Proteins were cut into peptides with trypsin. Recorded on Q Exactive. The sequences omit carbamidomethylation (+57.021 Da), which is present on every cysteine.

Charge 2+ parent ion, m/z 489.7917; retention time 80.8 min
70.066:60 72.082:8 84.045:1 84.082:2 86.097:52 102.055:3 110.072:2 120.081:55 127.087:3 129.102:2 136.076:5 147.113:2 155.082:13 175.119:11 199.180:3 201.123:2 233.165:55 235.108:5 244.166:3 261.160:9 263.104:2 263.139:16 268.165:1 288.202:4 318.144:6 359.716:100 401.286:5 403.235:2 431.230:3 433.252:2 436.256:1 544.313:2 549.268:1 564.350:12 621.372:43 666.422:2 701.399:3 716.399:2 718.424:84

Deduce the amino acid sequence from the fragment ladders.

The precursor at m/z 489.7917 with charge 2+ has a neutral mass of 977.569 Da.

The y series is read from the C-terminus and starts from water plus a proton (19.018):
y1 175.119: +156.101 = R
y2 288.202: +113.083 = L/I
y3 401.286: +113.084 = L/I
y4 564.350: +163.064 = Y
y5 621.372: +57.022 = G
y6 718.424: +97.052 = P
Gap between the last y ion and the whole peptide (MH+): 260.15 = maybe F + L/I; order not shown

So far the sequence reads (260.15 Da)PGYLLR, with masses in place of the unread parts. Leu and Ile weigh the same, so both are written L.

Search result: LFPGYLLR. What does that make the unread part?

LF accounts for the 260.15 gap (calc. 260.152).
Calculated mass 977.570 Da; observed 977.569 Da.

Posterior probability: 99%
Annotated peaks:
imm(P)	70.066
imm(L/I)	86.097
imm(F)	120.081
internal PG-CO	127.087
imm(Y)	136.076
internal PG	155.082
y1+	175.119
a2+	233.165
b2+	261.160
y2+	288.202
internal PGY	318.144
y6++	359.716
y3+	401.286
internal PGYL	431.230
y7++	433.252
internal PGYLL	544.313
y4+	564.350
y5+	621.372
y6-NH3+	701.399
y6+	718.424